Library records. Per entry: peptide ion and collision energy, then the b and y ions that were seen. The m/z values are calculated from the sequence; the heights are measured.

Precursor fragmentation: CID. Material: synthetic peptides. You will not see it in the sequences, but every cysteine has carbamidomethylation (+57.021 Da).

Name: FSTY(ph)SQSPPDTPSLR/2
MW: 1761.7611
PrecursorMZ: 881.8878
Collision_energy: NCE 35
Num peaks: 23
288.203 1 y2
375.235 2 y3
393.211 1 y7²⁺
472.288 44 y4
573.336 100 y5
579.185 8 b4
666.217 4 b5
688.362 18 y6
714.314 2 y12²⁺
764.838 9 y13²⁺
785.415 16 y7
794.276 17 b6
808.354 1 y14²⁺
882.468 1 y8
969.500 53 y9
978.360 3 b8
1075.413 1 b9
1097.559 8 y10
1184.591 21 y11
1190.440 25 b10
1291.488 19 b11
1427.620 3 y12
1588.657 4 b14

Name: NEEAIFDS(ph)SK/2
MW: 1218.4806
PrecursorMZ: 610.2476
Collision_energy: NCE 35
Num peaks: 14
244.093 28 b2
373.135 20 b3
401.143 7 y3
444.173 33 b4
488.705 3 y8²⁺
516.170 100 y4
553.226 27 y9²⁺
557.257 34 b5
663.239 72 y5
704.325 8 b6
776.323 39 y6
819.352 6 b7
847.360 37 y7
976.402 33 y8

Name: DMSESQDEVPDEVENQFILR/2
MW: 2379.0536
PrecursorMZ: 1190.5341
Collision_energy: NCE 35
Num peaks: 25
401.287 1 y3
548.355 3 y4
676.414 2 y5
678.240 3 b6
790.457 3 y6
793.267 2 b7
794.404 1 y13²⁺
919.500 8 y7
922.309 5 b8
959.463 2 y16²⁺
1018.568 5 y8
1021.378 27 b9
1067.500 3 y18²⁺
1133.021 1 y19²⁺
1147.611 4 y9
1262.638 1 y10
1359.690 100 y11
1362.500 4 b12
1458.759 9 y12
1461.569 4 b13
1587.801 2 y13
1590.611 2 b14
1702.828 3 y14
1832.713 1 b16
1979.781 1 b17